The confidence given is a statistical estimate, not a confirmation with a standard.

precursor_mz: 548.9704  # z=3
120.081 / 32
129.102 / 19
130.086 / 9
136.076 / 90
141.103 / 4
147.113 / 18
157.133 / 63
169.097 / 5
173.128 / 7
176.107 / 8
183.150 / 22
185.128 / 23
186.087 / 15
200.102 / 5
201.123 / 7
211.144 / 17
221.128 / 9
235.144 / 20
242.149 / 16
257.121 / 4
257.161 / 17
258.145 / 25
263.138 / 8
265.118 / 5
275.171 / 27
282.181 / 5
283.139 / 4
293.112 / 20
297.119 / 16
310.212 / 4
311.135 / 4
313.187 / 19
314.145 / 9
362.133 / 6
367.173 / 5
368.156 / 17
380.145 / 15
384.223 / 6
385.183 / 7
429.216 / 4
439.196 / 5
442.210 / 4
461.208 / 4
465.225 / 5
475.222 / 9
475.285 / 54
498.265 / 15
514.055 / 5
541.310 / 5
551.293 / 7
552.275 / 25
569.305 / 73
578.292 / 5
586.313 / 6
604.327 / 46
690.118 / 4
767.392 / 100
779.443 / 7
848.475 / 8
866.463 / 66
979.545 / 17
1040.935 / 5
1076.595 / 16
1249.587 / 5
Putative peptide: ALQANAPIVYESLQK (near certain)
Mods: none
Precursor mass error: +0.7 ppm
Share of listed intensity explained: 86%
Cleavages seen: 12 of 14
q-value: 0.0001
Precursor neutral mass: 1643.889 Da
Labelled peaks:
120.081 / 32 <?>
129.102 / 19 <y1-H2O>
130.086 / 9 <y1-NH3>
136.076 / 90 <Imm-Y>
141.103 / 4 <internal AP-CO>
147.113 / 18 <y1>
157.133 / 63 <a2>
169.097 / 5 <internal AP>
173.128 / 7 <internal SL-CO>
176.107 / 8 <?>
183.150 / 22 <internal PI-CO>
185.128 / 23 <b2>
186.087 / 15 <internal AN>
200.102 / 5 <internal QA>
201.123 / 7 <internal SL>
211.144 / 17 <internal PI>
221.128 / 9 <?>
235.144 / 20 <internal VY-CO>
242.149 / 16 <internal LQ>
257.121 / 4 <?>
257.161 / 17 <y2-H2O>
258.145 / 25 <y2-NH3>
263.138 / 8 <internal VY>
265.118 / 5 <internal YE-CO>
275.171 / 27 <y2>
282.181 / 5 <internal API>
283.139 / 4 <internal NAP>
293.112 / 20 <internal YE>
297.119 / 16 <?>
310.212 / 4 <internal PIV>
311.135 / 4 <?>
313.187 / 19 <b3>
314.145 / 9 <internal QAN>
362.133 / 6 <internal YES-H2O>
367.173 / 5 <?>
368.156 / 17 <?>
380.145 / 15 <internal YES>
384.223 / 6 <b4>
385.183 / 7 <internal QANA>
429.216 / 4 <?>
439.196 / 5 <?>
442.210 / 4 <?>
461.208 / 4 <?>
465.225 / 5 <?>
475.222 / 9 <?>
475.285 / 54 <y4>
498.265 / 15 <b5>
514.055 / 5 <?>
541.310 / 5 <a6>
551.293 / 7 <b6-H2O>
552.275 / 25 <b6-NH3>
569.305 / 73 <b6>
578.292 / 5 <?>
586.313 / 6 <y5-H2O>
604.327 / 46 <y5>
690.118 / 4 <?>
767.392 / 100 <y6>
779.443 / 7 <b8>
848.475 / 8 <?>
866.463 / 66 <y7>
979.545 / 17 <y8>
1040.935 / 5 <?>
1076.595 / 16 <y9>
1249.587 / 5 <?>

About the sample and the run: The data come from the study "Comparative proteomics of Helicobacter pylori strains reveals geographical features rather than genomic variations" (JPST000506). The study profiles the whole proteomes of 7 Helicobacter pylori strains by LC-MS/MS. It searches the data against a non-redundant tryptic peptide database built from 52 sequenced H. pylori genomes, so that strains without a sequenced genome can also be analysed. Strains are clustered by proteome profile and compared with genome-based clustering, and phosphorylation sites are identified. Proteins were cut into peptides with trypsin.